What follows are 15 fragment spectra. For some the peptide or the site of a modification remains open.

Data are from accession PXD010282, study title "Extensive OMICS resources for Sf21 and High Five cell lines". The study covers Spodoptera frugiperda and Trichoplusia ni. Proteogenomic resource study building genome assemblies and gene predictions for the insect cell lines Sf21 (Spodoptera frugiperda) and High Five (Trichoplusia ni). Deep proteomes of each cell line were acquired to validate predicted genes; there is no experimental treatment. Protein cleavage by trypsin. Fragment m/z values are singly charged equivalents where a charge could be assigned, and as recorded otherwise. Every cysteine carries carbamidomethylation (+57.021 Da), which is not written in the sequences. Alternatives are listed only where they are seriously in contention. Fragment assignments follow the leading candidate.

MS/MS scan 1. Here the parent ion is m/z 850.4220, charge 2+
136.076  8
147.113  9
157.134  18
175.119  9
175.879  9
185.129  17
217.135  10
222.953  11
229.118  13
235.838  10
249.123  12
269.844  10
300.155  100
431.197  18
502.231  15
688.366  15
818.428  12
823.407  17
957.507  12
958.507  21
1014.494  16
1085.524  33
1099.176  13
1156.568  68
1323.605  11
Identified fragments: 136.076 is immonium Y; 147.113 is y1+; 157.134 is a2+; 185.129 is b2+; 229.118 is int(LD); 300.155 is b3+; 431.197 is b4+; 688.366 is y6+; 1014.494 is y8+; 1085.524 is y9+; 1156.568 is y10+
Likeliest peptide: ALDMLAAYYVQEANK [99%]
Formula: C76H118N18O24S; Intensity explained: 65%

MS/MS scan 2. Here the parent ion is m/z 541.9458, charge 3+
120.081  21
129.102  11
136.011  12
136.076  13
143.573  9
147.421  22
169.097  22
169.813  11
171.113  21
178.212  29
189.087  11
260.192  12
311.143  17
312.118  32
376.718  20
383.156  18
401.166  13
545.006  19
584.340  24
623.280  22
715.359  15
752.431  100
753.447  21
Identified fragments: 129.102 is y1-H2O+; 169.097 is int(AP); 171.113 is int(AV); 312.118 is b3-H2O+; 376.718 is y8++; 383.156 is b4-H2O+; 401.166 is b4+; 584.340 is y6+; 752.431 is y8+
Likeliest peptide: (ac)-ADTAVATEAPAPATPAK [60%]

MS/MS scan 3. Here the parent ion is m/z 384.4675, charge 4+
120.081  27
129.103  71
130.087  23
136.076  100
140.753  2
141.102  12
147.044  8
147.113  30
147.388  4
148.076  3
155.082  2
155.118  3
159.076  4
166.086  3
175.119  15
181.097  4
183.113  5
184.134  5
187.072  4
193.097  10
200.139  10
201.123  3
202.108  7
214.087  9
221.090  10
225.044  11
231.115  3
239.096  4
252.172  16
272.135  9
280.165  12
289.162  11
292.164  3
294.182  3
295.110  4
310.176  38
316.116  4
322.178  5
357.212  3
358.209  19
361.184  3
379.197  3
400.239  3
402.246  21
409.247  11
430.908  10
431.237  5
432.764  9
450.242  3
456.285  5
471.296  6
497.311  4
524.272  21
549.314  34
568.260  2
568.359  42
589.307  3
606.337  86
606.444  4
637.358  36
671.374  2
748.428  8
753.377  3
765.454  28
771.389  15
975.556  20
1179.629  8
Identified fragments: 129.103 is y1-H2O+; 130.087 is y1-NH3+; 136.076 is immonium Y; 147.113 is y1+; 200.139 is a2+; 292.164 is y2-H2O+; 310.176 is y2+; 316.116 is int(GEE); 357.212 is int(EVK); 409.247 is y3+; 432.764 is y7++; 456.285 is int(VKLD); 524.272 is y4+; 637.358 is y5+; 748.428 is y6-NH3+; 753.377 is b7-NH3+; 765.454 is y6+; 975.556 is y8-H2O+; 1179.629 is y10+
Likeliest peptide: NIKGEEVKLDVYK [99%]
Formula: C69H115N17O22; Intensity explained: 47%

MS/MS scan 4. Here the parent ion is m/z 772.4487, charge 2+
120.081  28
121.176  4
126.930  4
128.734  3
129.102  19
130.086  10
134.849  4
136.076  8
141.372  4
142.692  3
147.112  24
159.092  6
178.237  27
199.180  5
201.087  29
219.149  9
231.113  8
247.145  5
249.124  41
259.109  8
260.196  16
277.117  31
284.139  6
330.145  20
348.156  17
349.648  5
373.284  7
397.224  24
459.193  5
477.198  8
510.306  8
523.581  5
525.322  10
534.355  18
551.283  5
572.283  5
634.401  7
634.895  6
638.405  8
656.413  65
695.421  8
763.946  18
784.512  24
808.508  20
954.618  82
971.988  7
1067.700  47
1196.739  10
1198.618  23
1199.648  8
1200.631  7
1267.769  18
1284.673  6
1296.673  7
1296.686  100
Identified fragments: 120.081 is immonium F; 129.102 is y1-H2O+; 130.086 is y1-NH3+; 147.112 is y1+; 159.092 is immonium W; 201.087 is int(AE); 249.124 is a2+; 259.109 is b2-H2O+; 260.196 is y2+; 277.117 is b2+; 284.139 is int(PW); 330.145 is b3-H2O+; 348.156 is b3+; 373.284 is y3+; 397.224 is int(PWL); 459.193 is b4-H2O+; 477.198 is b4+; 510.306 is int(PWLI); 525.322 is int(IKPW); 534.355 is y9++; 572.283 is b5-H2O+; 634.401 is y11++; 656.413 is y5+; 763.946 is precursor-NH3++; 784.512 is y6+; 954.618 is y8+; 1067.700 is y9+; 1196.739 is y10+; 1267.769 is y11+; 1284.673 is b11+
Likeliest peptide: EFAELGIKPWLIK [99%]
Formula: C76H118N16O18; Intensity explained: 68%

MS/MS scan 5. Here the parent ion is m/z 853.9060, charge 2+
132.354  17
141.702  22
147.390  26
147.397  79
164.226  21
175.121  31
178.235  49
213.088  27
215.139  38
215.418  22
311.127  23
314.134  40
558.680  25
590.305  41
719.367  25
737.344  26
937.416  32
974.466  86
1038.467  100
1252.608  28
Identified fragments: 175.121 is y1+; 215.139 is a2+; 314.134 is int(PDT); 590.305 is y4+; 737.344 is y5+; 937.416 is y7+; 974.466 is y8-CH4SO+; 1038.467 is y8+; 1252.608 is y10+
Likeliest peptide: IEPDTLTEAM(ox)TQWR [90%]
Formula: C73H115N19O26S; Intensity explained: 56%

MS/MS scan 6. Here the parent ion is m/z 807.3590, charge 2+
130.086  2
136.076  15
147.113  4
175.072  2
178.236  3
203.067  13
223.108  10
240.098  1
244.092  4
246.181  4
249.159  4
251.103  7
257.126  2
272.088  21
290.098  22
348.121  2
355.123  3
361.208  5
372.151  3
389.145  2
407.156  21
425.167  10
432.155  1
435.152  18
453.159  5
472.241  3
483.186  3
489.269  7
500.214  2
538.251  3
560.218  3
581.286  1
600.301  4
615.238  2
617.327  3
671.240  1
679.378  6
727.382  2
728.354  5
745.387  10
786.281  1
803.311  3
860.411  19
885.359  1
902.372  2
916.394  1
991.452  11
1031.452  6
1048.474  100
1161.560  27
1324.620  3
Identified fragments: 130.086 is y1-NH3+; 136.076 is immonium Y; 147.113 is y1+; 175.072 is a2+; 203.067 is b2+; 223.108 is int(SY-CO); 244.092 is int(DQ); 246.181 is y2+; 251.103 is int(SY); 257.126 is int(QQ); 272.088 is b3-H2O+; 290.098 is b3+; 361.208 is y3+; 372.151 is int(DQQ); 425.167 is a4+; 432.155 is int(GMDQ); 435.152 is b4-H2O+; 453.159 is b4+; 472.241 is y4-NH3+; 489.269 is y4+; 500.214 is int(DQQQ); 581.286 is y10++; 600.301 is y5-NH3+; 617.327 is y5+; 728.354 is y6-NH3+; 745.387 is y6+; 860.411 is y7+; 991.452 is y8+; 1031.452 is y9-NH3+; 1048.474 is y9+; 1161.560 is y10+; 1324.620 is y11+
Likeliest peptide: SDSYIGMDQQQDVK [99%]
Formula: C66H104N18O27S; Intensity explained: 84%

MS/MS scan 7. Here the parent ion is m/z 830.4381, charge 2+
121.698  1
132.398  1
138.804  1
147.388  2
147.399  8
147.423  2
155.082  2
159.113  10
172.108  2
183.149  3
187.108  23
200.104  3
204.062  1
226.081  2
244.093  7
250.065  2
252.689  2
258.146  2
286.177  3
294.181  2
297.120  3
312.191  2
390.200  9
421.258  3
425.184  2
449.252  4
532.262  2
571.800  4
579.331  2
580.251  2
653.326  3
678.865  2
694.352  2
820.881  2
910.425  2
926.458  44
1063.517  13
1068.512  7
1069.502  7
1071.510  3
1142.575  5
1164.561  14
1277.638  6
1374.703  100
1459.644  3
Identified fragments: 159.113 is a2+; 187.108 is b2+; 286.177 is b3+; 294.181 is int(PLT-H2O); 312.191 is int(PLT); 449.252 is int(PLTH); 532.262 is y9++; 694.352 is int(PVRPED); 926.458 is y8+; 1063.517 is y9+; 1164.561 is y10+; 1277.638 is y11+; 1374.703 is y12+
Likeliest peptide: SVVPLTHPVRPEDVD [90%]
Formula: C73H118N20O24; Intensity explained: 69%

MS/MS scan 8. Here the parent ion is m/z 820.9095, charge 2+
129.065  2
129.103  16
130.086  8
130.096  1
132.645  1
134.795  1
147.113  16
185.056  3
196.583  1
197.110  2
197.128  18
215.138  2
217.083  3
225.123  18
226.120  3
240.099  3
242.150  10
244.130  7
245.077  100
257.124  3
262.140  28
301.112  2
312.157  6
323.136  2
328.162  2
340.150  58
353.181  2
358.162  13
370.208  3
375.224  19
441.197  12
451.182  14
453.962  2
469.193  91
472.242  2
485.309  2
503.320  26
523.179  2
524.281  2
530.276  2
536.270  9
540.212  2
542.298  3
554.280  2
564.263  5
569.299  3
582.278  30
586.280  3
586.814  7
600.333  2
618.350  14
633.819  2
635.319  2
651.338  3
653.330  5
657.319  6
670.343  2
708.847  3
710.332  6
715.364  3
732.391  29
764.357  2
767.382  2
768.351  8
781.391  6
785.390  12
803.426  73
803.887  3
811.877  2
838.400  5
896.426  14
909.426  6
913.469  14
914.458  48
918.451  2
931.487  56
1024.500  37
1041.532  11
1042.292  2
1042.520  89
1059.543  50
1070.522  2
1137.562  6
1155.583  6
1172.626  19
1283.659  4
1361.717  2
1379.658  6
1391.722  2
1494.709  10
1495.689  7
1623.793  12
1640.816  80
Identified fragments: 129.103 is y1-H2O+; 130.086 is y1-NH3+; 147.113 is y1+; 197.128 is a2+; 217.083 is int(DE-CO); 225.123 is b2+; 242.150 is int(LQ); 244.130 is y2-H2O+; 245.077 is int(DE); 257.124 is int(QQ); 262.140 is y2+; 301.112 is int(AND); 312.157 is a3+; 328.162 is int(QQA); 340.150 is b3+; 358.162 is int(IDE); 370.208 is int(LQQ); 375.224 is y3+; 441.197 is a4+; 451.182 is b4-H2O+; 469.193 is b4+; 472.242 is int(DKLD); 485.309 is y4-H2O+; 503.320 is y4+; 530.276 is y9++; 554.280 is a5+; 564.263 is b5-H2O+; 582.278 is b5+; 586.814 is y10++; 600.333 is y5-H2O+; 618.350 is y5+; 651.338 is y11++; 708.847 is y12++; 710.332 is b6+; 715.364 is y6-NH3+; 732.391 is y6+; 803.426 is y7+; 838.400 is b7+; 909.426 is b8+; 913.469 is y8-H2O+; 914.458 is y8-NH3+; 931.487 is y8+; 1041.532 is y9-H2O+; 1042.520 is y9-NH3+; 1059.543 is y9+; 1172.626 is y10+; 1283.659 is y11-H2O+; 1494.709 is b13+; 1640.816 is precursor+
Likeliest peptide: (pyro)-QIDELQQANDKLDK [99%]
Formula: C69H113N19O27; Intensity explained: 84%

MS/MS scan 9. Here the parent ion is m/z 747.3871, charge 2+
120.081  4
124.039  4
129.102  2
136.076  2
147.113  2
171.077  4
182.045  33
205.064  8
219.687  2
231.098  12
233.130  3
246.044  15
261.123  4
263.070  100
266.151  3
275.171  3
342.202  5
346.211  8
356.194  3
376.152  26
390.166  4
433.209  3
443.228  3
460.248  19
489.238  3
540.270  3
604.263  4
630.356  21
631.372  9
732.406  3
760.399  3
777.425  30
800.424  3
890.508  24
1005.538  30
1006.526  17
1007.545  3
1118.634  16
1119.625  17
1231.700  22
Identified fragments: 120.081 is immonium F; 129.102 is y1-H2O+; 147.113 is y1+; 263.070 is b2+; 275.171 is y2+; 342.202 is int(ILD); 346.211 is y3+; 356.194 is int(GINA); 376.152 is b3+; 433.209 is int(DLFG); 443.228 is y4-NH3+; 460.248 is y4+; 489.238 is b4+; 540.270 is b5-CH4SO+; 604.263 is b5+; 630.356 is y6+; 760.399 is y7-NH3+; 777.425 is y7+; 890.508 is y8+; 1005.538 is y9+; 1231.700 is y11+
Likeliest peptide: DM(ox)ILDLFGINAQK [99%]
Formula: C66H108N16O21S; Intensity explained: 66%

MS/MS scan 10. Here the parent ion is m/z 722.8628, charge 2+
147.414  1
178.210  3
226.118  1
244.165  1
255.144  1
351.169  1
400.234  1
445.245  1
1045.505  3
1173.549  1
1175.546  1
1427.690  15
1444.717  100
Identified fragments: 255.144 is y2-NH3+; 400.234 is y3+; 1045.505 is b9+; 1173.549 is b10+; 1175.546 is y10+; 1444.717 is precursor+
Likeliest peptide: RLFGPEESEQPR [90%]
Formula: C62H97N19O21; Intensity explained: 82%

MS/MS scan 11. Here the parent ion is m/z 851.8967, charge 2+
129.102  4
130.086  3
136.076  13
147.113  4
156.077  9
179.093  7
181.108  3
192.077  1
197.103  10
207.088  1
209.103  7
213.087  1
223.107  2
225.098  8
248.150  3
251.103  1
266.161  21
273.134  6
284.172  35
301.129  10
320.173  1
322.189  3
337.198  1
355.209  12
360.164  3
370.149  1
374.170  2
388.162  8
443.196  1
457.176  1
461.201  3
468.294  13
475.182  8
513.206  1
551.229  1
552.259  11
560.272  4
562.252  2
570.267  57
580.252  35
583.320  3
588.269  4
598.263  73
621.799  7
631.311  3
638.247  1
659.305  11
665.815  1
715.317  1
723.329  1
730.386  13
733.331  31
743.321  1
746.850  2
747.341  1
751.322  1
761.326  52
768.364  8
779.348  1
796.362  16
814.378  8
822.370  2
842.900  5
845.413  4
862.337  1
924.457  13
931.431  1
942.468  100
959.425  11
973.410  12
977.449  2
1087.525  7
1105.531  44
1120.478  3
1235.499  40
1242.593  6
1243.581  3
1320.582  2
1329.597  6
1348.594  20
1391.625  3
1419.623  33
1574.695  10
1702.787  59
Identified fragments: 129.102 is y1-H2O+; 130.086 is y1-NH3+; 136.076 is immonium Y; 147.113 is y1+; 181.108 is int(AH-CO); 197.103 is int(SH-CO); 207.088 is int(SH-H2O); 209.103 is int(AH); 213.087 is int(PD); 223.107 is int(YS-CO); 225.098 is int(SH); 251.103 is int(YS); 266.161 is y2-H2O+; 273.134 is int(HY-CO); 284.172 is y2+; 301.129 is int(HY); 322.189 is int(LAH); 337.198 is y3-H2O+; 355.209 is y3+; 370.149 is int(YSH-H2O); 374.170 is b3+; 388.162 is int(YSH); 443.196 is b4-H2O+; 461.201 is b4+; 468.294 is y4+; 475.182 is int(PDFD); 513.206 is int(HYPD); 551.229 is int(YSHY); 570.267 is a5+; 580.252 is b5-H2O+; 583.320 is y5+; 588.269 is int(PDFDL); 598.263 is b5+; 621.799 is y10++; 659.305 is int(PDFDLA); 730.386 is y6+; 733.331 is a6+; 743.321 is b6-H2O+; 746.850 is y12++; 761.326 is b6+; 842.900 is precursor-H2O++; 845.413 is y7+; 924.457 is y8-H2O+; 942.468 is y8+; 973.410 is b8+; 1087.525 is y9-H2O+; 1105.531 is y9+; 1120.478 is b9+; 1235.499 is b10+; 1242.593 is y10+; 1320.582 is a11+; 1348.594 is b11+; 1391.625 is a12+; 1419.623 is b12+; 1702.787 is precursor+
Likeliest peptide: (pyro)-QVYSHYPDFDLAHK [99%]
Formula: C80H107N19O23; Intensity explained: 87%

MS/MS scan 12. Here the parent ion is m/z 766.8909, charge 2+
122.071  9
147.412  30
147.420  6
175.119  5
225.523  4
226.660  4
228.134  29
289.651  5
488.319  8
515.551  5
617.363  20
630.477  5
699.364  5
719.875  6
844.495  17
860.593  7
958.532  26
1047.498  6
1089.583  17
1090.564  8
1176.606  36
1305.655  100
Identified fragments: 175.119 is y1+; 228.134 is b2+; 488.319 is y4+; 617.363 is y5+; 844.495 is y7+; 958.532 is y8+; 1089.583 is y9+; 1176.606 is y10+; 1305.655 is y11+
Likeliest peptide: VQESMNNIETVIR [99%]
Formula: C63H109N19O23S; Intensity explained: 72%

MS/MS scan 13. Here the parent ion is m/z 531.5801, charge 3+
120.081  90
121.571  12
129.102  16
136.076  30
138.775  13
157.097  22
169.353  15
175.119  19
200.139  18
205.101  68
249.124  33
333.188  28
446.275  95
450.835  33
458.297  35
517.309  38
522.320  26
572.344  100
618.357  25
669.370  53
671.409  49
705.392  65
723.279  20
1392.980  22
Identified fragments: 120.081 is immonium F; 136.076 is immonium Y; 175.119 is y1+; 205.101 is a2+; 333.188 is y3+; 446.275 is y4+; 517.309 is y5+; 618.357 is y6+; 705.392 is y7+
Likeliest peptide: TMESYEFSTAISAR [85%] or TMESYEFSTALSAR [5%]
Formula: C68H105N17O25S; Intensity explained: 50%

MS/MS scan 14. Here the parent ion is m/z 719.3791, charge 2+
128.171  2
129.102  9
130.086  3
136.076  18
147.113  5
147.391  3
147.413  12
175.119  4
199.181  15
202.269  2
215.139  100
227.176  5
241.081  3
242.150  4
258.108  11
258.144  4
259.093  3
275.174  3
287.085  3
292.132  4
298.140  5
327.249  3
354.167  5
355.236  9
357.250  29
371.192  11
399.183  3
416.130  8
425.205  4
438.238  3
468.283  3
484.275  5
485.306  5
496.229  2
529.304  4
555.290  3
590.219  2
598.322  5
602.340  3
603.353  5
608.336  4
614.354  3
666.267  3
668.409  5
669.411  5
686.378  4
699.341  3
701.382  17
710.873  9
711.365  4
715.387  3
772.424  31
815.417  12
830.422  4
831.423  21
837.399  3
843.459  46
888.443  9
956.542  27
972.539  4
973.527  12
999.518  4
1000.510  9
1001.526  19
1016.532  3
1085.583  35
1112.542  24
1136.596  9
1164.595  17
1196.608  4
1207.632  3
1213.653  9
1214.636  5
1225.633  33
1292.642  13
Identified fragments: 129.102 is y1-H2O+; 130.086 is y1-NH3+; 136.076 is immonium Y; 147.113 is y1+; 258.144 is y2-NH3+; 275.174 is y2+; 438.238 is y3+; 529.304 is b5+; 608.336 is y5+; 710.873 is precursor-NH3++; 715.387 is b6+; 830.422 is b7+; 1000.510 is b9+
Likeliest peptide: RSATLWDGLYQK [90%]
Formula: C65H100N18O19; Intensity explained: 10%

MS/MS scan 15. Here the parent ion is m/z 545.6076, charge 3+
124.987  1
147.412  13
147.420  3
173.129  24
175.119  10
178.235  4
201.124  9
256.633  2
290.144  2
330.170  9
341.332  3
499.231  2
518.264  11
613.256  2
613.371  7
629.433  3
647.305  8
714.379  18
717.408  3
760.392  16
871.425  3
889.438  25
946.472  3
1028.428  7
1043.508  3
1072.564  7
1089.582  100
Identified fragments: 175.119 is y1+; 290.144 is y2+; 518.264 is y4+; 714.379 is y6+; 946.472 is y8+; 1043.508 is y9+
Likeliest peptide: NRPHSPMTPVVEDR [90%]
Formula: C68H111N23O22S; Intensity explained: 16%